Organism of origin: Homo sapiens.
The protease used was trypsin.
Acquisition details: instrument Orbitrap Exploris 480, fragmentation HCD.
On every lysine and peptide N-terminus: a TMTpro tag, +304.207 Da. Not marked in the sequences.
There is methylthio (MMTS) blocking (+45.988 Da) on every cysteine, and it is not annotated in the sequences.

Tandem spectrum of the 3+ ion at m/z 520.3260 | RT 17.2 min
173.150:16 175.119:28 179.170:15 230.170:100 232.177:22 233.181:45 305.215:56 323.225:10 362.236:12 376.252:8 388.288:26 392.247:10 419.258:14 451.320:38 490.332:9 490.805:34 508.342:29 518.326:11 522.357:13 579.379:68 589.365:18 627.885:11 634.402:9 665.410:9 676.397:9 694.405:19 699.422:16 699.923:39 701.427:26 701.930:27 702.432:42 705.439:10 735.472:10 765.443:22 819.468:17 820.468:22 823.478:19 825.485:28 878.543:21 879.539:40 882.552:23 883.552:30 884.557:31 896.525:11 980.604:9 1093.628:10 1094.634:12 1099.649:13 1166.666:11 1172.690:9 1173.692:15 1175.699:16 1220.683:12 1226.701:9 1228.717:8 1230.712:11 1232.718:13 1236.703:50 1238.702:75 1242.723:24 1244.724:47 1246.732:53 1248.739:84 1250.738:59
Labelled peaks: {"451.320": "y1", "508.342": "y2", "579.379": "y3", "694.405": "y4", "765.443": "y5", "362.236": "b1", "980.604": "b4", "490.805": "b4 2+", "490.332": "y2-H2O", "676.397": "y4-H2O", "305.215": "whole tag"}
Top candidate: GKADAGK 0.90
Mods: only the fixed ones | Chemical formula: C50[13C]21H122N12[15N]6O19 | Calculated monoisotopic mass: 1557.9660 Da | Error: -6.3 ppm | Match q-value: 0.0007 | Stretches of unproven order: none